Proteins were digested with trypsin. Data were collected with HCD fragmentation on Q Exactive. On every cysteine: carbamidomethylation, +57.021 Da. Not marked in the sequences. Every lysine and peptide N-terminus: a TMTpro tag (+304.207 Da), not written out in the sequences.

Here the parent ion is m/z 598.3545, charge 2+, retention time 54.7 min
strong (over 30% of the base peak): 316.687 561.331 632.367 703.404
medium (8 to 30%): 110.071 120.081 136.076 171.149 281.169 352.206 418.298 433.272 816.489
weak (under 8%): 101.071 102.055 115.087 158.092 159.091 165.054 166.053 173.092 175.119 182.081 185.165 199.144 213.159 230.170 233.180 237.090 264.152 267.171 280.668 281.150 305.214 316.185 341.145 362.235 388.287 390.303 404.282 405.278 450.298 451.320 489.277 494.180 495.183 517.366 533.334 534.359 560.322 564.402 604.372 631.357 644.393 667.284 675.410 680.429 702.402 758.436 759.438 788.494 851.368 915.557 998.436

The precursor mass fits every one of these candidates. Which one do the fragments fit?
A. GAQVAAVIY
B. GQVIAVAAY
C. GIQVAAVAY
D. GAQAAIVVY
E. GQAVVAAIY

Option D, GAQAAIVVY. The number of matched b and y ions is 4 for A, 2 for B, 2 for C, 9 for D and 3 for E.

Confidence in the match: very high
Fragment matches: 101.071 = immonium Q, 136.076 = immonium Y, 171.149 = VV-28 internal, 182.081 = y1, 185.165 = IV-28 internal, 199.144 = VV internal, 213.159 = IV internal, 281.150 = y2, 305.214 = cleaved tag, 362.235 = b1, 405.278 = a2, 433.272 = b2, 533.334 = a3, 561.331 = b3, 604.372 = a4, 632.367 = b4, 675.410 = a5, 703.404 = b5, 788.494 = a6, 816.489 = b6, 915.557 = b7